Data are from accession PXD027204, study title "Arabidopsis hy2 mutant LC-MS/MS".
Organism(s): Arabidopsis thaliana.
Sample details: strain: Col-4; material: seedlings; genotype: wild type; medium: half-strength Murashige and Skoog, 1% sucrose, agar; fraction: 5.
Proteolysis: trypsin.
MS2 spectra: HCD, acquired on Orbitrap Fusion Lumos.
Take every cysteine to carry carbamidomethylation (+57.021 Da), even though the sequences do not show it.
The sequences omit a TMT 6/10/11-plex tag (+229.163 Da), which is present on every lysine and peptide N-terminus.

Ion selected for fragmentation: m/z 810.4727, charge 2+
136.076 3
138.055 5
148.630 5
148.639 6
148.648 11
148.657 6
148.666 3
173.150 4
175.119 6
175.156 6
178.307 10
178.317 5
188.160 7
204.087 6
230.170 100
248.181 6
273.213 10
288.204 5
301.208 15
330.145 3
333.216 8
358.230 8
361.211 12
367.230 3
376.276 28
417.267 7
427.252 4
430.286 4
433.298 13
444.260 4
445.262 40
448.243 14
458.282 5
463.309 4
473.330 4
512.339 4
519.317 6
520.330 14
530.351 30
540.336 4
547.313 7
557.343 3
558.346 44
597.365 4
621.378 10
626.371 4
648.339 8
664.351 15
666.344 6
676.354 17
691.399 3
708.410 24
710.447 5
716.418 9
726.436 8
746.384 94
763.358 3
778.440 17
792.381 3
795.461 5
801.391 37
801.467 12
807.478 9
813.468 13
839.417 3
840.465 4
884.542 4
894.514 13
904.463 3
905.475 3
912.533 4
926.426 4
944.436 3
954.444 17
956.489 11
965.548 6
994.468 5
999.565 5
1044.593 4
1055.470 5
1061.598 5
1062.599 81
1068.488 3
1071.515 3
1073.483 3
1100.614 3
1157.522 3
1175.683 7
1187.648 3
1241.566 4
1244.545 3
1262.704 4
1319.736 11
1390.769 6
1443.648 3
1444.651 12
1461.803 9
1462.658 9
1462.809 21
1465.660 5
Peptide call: AGSLPASVSTSGK
Match confidence: confident
Chemical formula: C64[13C]8H124N16[15N]2O23 | Share of listed intensity explained: 49% | Bond coverage: 12 of 12 | Precursor neutral mass: 1618.931 Da
Assignments:
intact tag: 230.170
a1: 273.213
b1: 301.208
b2: 358.230
y1: 376.276
a3: 417.267
b3-H2O: 427.252
y2: 433.298
b3: 445.262
y3: 520.330
a4: 530.351
b4-H2O: 540.336
b4: 558.346
y4: 621.378
y5: 708.410
b6: 726.436
b7-H2O: 795.461
prec-H2O^2: 801.467
y6: 807.478
b7: 813.468
a8: 884.542
y7: 894.514
b8: 912.533
y8: 965.548
b9: 999.565
y9-H2O: 1044.593
y9: 1062.599
b10: 1100.614
y10: 1175.683
b11: 1187.648
y12: 1319.736